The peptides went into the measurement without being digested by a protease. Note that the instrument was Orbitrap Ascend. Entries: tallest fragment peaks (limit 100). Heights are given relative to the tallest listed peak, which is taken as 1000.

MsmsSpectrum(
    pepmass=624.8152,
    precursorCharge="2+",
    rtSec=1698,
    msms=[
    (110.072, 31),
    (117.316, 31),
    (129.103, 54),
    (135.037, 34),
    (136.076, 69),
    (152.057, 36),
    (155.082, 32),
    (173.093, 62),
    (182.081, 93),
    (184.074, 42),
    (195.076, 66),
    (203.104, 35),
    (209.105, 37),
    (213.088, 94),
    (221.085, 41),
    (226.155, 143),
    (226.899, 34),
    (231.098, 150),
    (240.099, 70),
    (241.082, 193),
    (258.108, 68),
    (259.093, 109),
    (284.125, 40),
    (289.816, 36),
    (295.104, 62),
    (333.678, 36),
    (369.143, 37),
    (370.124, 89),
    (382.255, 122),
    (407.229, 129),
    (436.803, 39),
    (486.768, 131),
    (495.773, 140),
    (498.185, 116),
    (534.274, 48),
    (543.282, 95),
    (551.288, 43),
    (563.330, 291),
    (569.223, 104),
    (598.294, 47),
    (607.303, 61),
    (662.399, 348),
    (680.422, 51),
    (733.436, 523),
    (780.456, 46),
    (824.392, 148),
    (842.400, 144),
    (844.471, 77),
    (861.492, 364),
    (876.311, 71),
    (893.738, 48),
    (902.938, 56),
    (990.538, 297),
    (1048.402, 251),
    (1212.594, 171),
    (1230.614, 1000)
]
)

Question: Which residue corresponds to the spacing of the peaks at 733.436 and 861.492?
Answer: Gap: 128.056 | Match: glutamine (Q) | Residue mass: 128.059

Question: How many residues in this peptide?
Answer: Peptide length = 10 residues.

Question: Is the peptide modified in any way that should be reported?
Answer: No, there is none to report.

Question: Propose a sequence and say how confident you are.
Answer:
1. EEEQAVRPKY | very strong, 99%

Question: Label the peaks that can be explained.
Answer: imm(Y) (136.076), y(1) (182.081), int. PK (226.155), a(2) (231.098), int. EQ-H2O (240.099), b(2)-H2O (241.082), int. EQ (258.108), b(2) (259.093), b(3)-H2O (370.124), int. RPK (382.255), y(3) (407.229), y(8)-H2O++ (486.768), y(8)++ (495.773), b(4)-H2O (498.185), b(9)++ (534.274), y(9)-H2O++ (551.288), y(4) (563.330), b(5)-H2O (569.223), y(5) (662.399), y(6) (733.436), b(7)-H2O (824.392), b(7) (842.400), y(7)-NH3 (844.471), y(7) (861.492), y(8) (990.538)

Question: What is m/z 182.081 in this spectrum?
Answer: m/z 182.081 represents y(1), namely the last residue (Y), charge 1+.

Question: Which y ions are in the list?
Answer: y1, y3, y4, y5, y6, y7 and y8.

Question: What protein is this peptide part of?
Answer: G2/mitotic-specific cyclin-B1 (CCNB1, P14635), residues 182 to 191.